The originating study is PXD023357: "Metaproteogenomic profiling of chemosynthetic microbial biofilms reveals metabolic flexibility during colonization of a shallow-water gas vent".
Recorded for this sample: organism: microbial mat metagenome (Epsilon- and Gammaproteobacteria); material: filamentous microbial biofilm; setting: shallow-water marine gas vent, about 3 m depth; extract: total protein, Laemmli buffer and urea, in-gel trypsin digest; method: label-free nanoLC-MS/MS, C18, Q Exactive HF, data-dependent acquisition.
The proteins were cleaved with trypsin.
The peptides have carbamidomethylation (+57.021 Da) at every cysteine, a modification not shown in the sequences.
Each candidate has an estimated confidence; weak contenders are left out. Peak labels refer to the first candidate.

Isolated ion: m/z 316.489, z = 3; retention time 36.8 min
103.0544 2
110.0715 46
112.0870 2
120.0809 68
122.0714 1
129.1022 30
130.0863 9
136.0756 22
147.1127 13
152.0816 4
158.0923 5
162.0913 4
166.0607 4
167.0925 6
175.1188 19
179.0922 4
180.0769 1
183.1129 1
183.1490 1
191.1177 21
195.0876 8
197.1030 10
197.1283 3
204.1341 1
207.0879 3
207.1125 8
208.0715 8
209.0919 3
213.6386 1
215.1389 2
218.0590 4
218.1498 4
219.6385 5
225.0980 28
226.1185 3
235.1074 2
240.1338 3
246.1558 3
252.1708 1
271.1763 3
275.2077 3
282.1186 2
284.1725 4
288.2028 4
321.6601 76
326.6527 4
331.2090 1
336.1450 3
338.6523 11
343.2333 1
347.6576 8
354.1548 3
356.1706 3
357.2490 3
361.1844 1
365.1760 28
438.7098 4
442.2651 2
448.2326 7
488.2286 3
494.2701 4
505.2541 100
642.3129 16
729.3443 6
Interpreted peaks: y4 = 505.2541; y5++ = 321.6601; imm F = 120.0809; imm H = 110.0715; y6++ = 365.1760; SH internal = 225.0980; a2 = 191.1177; y1 = 175.1188; y5 = 642.3129; SH-CO internal = 197.1030; FS-CO internal = 207.1125; HG internal = 195.0876; y3 = 448.2326; HG-CO internal = 167.0925; y6 = 729.3443; y1-NH3 = 158.0923; y7++ = 438.7098; GC internal = 218.0590; y2 = 288.2028; y4-NH3 = 488.2286; SH-H2O internal = 207.0879; y2-NH3 = 271.1763; y6-H2O++ = 356.1706; FS internal = 235.1074; imm R-NH3 = 112.0870; SHG internal = 282.1186
Interpretation: AFSHGCIR
Confidence: 99%
Mods: only the fixed ones
Elemental formula: C40H62N14O11S
Monoisotopic mass: 946.4443 Da
Matched intensity: 73%
Backbone bonds with an ion: 7 of 7
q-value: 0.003
Order not shown by the fragments: none